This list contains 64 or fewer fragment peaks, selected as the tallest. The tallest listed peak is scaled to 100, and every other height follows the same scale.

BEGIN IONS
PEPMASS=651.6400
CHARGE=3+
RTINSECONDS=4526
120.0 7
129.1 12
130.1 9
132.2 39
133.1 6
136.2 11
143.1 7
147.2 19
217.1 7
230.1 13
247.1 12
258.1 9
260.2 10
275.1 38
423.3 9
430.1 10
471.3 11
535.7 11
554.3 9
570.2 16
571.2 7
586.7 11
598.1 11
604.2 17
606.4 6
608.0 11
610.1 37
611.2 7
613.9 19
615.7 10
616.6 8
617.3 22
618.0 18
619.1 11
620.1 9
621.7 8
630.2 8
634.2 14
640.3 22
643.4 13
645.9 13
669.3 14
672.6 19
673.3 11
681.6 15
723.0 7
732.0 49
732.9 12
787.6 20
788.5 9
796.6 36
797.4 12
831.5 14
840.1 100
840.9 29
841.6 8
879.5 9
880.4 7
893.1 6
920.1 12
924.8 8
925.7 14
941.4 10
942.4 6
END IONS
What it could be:
#1 NC[+57.0215]SETQYESK[+57.0215]VFYLK [leaning]
Neutral mass: 1951.898 Da
Matched peaks:
y13^2 840.1
y11^2 732.0
b2 275.1
y12^2 796.6
y9^2 617.3
y14^3 613.9
y1 147.2
y4 570.2
y10^2 681.6
y5 669.3
prec-H2O^3 645.9
a2 247.1
y1-H2O 129.1
y14^2 920.1
imm. Y 136.2
y7^2 471.3
y8^2 535.7
y2 260.2
y7 941.4
b2-NH3 258.1
y3 423.3
imm. F 120.0
y11-H2O^2 723.0
y4+i 571.2
y7+i 942.4

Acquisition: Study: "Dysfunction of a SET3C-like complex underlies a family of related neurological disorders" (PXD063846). This sample is of Mus musculus origin. Conditions of this sample: material: cells; treatment: bait: wild-type EGFP-ANKRD11. The enzyme used for digestion was trypsin. Fragmentation was carried out by HCD. Expect fragment mass errors of up to 0.5 m/z.